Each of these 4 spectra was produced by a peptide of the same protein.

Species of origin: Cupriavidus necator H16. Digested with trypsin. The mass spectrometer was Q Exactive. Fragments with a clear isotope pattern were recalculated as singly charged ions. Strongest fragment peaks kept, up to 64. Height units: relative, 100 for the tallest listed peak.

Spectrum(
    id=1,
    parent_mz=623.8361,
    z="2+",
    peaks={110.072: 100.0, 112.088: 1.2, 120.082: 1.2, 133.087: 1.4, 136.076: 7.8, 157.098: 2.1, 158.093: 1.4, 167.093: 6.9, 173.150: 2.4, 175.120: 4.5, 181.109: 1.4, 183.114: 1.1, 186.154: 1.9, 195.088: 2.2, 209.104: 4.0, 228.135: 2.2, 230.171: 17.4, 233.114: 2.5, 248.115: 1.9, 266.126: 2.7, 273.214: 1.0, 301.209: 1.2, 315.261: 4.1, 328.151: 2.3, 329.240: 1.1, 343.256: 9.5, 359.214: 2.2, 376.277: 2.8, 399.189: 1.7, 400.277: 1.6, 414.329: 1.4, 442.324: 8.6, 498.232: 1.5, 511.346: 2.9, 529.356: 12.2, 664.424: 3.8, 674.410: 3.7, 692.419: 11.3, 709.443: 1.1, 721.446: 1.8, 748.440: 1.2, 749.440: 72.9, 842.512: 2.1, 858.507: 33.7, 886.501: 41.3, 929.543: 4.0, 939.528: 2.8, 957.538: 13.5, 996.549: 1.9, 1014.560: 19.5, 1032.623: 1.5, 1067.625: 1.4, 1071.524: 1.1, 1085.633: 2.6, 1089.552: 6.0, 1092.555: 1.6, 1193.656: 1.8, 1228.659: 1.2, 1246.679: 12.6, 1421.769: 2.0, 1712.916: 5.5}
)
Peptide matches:
#1 [+229.1629]-LVSYGHAGVD (confidence 99%)
Labelled peaks: 110.072 imm. H, 136.076 imm. Y, 157.098 int. GV, 167.093 int. GH-CO, 181.109 int. HA-CO, 195.088 int. GH, 209.104 int. HA, 228.135 int. AGV, 230.171 cleaved tag, 233.114 y2, 266.126 int. GHA, 315.261 a1, 343.256 b1, 414.329 a2, 442.324 b2, 498.232 y5, 511.346 b3-H2O, 529.356 b3, 664.424 a4, 674.410 b4-H2O, 692.419 b4, 721.446 a5, 749.440 b5, 858.507 a6, 886.501 b6, 929.543 a7, 939.528 b7-H2O, 957.538 b7, 996.549 b8-H2O, 1014.560 b8

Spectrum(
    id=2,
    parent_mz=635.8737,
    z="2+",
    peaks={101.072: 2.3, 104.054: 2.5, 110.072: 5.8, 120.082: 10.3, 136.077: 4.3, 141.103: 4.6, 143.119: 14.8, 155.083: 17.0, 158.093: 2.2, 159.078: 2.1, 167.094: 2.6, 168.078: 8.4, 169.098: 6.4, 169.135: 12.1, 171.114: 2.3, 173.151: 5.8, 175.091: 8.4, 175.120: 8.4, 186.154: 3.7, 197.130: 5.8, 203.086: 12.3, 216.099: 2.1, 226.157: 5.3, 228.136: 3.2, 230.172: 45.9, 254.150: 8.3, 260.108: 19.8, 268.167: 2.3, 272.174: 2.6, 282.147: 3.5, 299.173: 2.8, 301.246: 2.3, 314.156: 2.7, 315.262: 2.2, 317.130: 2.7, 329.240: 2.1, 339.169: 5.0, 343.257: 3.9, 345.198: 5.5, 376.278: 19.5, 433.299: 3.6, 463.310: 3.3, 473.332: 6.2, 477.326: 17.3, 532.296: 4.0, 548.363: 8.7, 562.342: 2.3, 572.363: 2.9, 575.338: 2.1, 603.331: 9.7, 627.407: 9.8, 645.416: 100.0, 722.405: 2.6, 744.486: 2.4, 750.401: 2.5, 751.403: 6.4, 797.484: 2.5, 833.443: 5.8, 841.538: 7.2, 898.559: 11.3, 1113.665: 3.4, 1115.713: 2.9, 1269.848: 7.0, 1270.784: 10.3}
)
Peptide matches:
#1 AMGIGPVPATK[+229.1629] (confidence 99%)
Labelled peaks: 104.054 imm. M, 141.103 int. PA-CO, 143.119 int. GI-CO, 155.083 int. GP, 169.098 int. PA, 169.135 int. PV-CO, 171.114 int. GI, 175.091 a2, 197.130 int. PV, 203.086 b2, 228.136 int. GIG, 230.172 cleaved tag, 254.150 int. GPV, 260.108 b3, 268.167 int. IGP, 376.278 y1, 477.326 y2, 548.363 y3, 627.407 y4-H2O, 645.416 y4, 744.486 y5, 841.538 y6, 898.559 y7

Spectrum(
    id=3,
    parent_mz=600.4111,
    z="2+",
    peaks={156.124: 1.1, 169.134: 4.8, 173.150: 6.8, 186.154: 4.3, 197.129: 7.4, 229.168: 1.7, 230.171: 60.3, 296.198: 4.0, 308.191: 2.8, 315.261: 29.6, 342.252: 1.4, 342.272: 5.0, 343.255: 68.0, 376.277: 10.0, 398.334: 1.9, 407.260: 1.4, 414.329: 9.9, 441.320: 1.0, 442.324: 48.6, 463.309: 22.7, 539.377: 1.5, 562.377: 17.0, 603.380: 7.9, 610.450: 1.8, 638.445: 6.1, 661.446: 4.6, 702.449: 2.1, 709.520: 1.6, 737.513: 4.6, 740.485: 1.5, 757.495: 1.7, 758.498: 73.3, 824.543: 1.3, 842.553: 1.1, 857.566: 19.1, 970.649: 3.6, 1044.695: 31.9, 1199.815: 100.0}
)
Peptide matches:
#1 [+229.1629]-IVPVVSK[+229.1629] (confidence 99%)
Labelled peaks: 169.134 int. VP-CO, 197.129 int. VP, 230.171 cleaved tag, 296.198 int. VPV, 315.261 a1, 343.255 b1, 376.277 y1, 414.329 a2, 442.324 b2, 463.309 y2, 539.377 b3, 562.377 y3, 610.450 a4, 638.445 b4, 661.446 y4, 709.520 a5, 737.513 b5, 740.485 y5-H2O, 758.498 y5, 824.543 b6, 857.566 y6, 1199.815 precursor

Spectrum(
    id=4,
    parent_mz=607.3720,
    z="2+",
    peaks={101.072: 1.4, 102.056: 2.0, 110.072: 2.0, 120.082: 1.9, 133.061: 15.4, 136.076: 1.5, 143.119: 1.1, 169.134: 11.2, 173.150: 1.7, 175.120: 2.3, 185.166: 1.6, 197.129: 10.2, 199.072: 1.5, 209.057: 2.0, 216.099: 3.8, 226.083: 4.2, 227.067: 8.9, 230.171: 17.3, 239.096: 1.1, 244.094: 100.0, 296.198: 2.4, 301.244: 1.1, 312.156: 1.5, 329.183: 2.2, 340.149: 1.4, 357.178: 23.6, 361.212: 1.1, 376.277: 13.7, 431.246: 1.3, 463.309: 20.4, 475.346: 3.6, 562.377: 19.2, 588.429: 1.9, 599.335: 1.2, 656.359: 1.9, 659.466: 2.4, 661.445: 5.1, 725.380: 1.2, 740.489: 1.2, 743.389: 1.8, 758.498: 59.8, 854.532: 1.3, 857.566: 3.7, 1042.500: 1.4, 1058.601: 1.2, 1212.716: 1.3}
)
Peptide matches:
#1 DQIVPVVSK[+229.1629] (confidence 99%)
Labelled peaks: 101.072 imm. Q, 169.134 int. VP-CO, 197.129 int. VP, 216.099 a2, 226.083 b2-H2O, 227.067 b2-NH3, 230.171 cleaved tag, 244.094 b2, 296.198 int. VPV, 329.183 a3, 340.149 b3-NH3, 357.178 b3, 376.277 y1, 463.309 y2, 562.377 y3, 661.445 y4, 740.489 y5-H2O, 758.498 y5, 857.566 y6

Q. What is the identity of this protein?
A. Beta-ketothiolase BktB (bktB, Q0KBP1).

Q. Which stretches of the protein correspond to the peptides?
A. DQIVPVVSK (198-206), IVPVVSK (200-206), LVSYGHAGVD (277-286), AMGIGPVPATK (289-299).

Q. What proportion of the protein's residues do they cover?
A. That is 30 of 394 residues, so 8%.